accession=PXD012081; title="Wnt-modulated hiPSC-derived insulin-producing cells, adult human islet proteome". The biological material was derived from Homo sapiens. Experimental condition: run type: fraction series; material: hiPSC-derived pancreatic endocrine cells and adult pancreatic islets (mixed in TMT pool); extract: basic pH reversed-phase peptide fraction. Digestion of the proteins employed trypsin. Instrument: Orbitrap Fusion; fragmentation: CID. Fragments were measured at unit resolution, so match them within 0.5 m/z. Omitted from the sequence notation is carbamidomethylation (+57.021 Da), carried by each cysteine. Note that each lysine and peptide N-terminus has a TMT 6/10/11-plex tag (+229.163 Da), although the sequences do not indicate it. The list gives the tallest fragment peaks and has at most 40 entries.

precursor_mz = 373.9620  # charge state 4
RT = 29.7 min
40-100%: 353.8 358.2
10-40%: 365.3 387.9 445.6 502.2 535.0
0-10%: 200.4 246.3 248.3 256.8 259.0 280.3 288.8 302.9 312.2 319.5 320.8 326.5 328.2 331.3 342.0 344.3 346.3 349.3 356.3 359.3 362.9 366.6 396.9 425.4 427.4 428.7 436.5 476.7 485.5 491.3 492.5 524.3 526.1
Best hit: NM(+15.99)IDHIVLHR
ID confidence: very high
Mods: oxidation on M2
Molecular formula: C62[13C]4H110N19[15N]O17S
Monoisotopic mass: 1491.8183 Da
Intensity explained: 31%
Backbone bonds with an ion: 7 of 9
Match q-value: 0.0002
Source protein: Zinc finger protein 462 (ZNF462, Q96JM2)
Location: 2268-2277
Measured neutral mass: 1491.819 Da
Stretches of unproven order: H5-I6, H9-R10
Fragment matches: y6^3+ = 259.0 | y2 = 312.2 | b1 = 344.3 | y6^2+ = 387.9 | y3 = 425.4 | y7^2+ = 445.6 | b2 = 491.3 | y8^2+ = 502.2 | y4 = 524.3 | b7^2+ = 535.0